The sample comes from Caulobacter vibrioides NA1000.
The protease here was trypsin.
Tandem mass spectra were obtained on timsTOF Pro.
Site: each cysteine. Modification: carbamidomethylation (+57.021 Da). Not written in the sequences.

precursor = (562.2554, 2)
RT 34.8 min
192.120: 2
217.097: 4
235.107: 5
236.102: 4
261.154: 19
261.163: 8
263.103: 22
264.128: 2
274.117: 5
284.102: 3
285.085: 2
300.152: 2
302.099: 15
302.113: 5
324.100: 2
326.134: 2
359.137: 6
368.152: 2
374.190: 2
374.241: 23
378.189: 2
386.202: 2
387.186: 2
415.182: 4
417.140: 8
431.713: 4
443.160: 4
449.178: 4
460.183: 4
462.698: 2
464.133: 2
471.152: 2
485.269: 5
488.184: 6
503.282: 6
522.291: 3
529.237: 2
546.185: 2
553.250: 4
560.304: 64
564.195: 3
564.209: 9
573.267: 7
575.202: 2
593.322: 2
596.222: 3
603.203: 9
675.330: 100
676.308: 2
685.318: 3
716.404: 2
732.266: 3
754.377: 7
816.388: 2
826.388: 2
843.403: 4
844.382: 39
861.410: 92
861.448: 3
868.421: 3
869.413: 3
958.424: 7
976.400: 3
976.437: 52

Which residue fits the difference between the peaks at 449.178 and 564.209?
The gap equals 115.031 and corresponds to aspartate (D), which has a residue mass of 115.027.

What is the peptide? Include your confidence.
FDWDGEIGGK
Conf.: 0.99
Not ruled out: none found

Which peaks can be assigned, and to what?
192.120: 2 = n/a
217.097: 4 = n/a
235.107: 5 = a2
236.102: 4 = n/a
261.154: 19 = y3
261.163: 8 = n/a
263.103: 22 = b2
264.128: 2 = n/a
274.117: 5 = int DW-CO
284.102: 3 = n/a
285.085: 2 = n/a
300.152: 2 = int GEI
302.099: 15 = int DGE
302.113: 5 = int DW
324.100: 2 = n/a
326.134: 2 = n/a
359.137: 6 = int WDG
368.152: 2 = n/a
374.190: 2 = n/a
374.241: 23 = y4
378.189: 2 = n/a
386.202: 2 = n/a
387.186: 2 = n/a
415.182: 4 = int DGEI
417.140: 8 = int DWD
431.713: 4 = n/a
443.160: 4 = n/a
449.178: 4 = b3
460.183: 4 = n/a
462.698: 2 = n/a
464.133: 2 = n/a
471.152: 2 = n/a
485.269: 5 = y5-H2O
488.184: 6 = n/a
503.282: 6 = y5
522.291: 3 = n/a
529.237: 2 = n/a
546.185: 2 = n/a
553.250: 4 = parent-H2O(2+)
560.304: 64 = y6
564.195: 3 = n/a
564.209: 9 = b4
573.267: 7 = n/a
575.202: 2 = n/a
593.322: 2 = n/a
596.222: 3 = n/a
603.203: 9 = n/a
675.330: 100 = y7
676.308: 2 = n/a
685.318: 3 = n/a
716.404: 2 = n/a
732.266: 3 = b6-H2O
754.377: 7 = n/a
816.388: 2 = n/a
826.388: 2 = n/a
843.403: 4 = y8-H2O
844.382: 39 = y8-NH3
861.410: 92 = y8
861.448: 3 = n/a
868.421: 3 = n/a
869.413: 3 = n/a
958.424: 7 = y9-H2O
976.400: 3 = n/a
976.437: 52 = y9

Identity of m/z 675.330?
The peak at m/z 675.330 comes from y7, that is, the last 7 residues (DGEIGGK), charge 1+.

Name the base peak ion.
m/z 675.330 represents y7, namely the last 7 residues (DGEIGGK), charge 1+.

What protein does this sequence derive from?
TonB dependent receptor (CCNA_03615, A0A0H3CDK2), residues 340 to 349.

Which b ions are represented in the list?
b2, b3 and b4.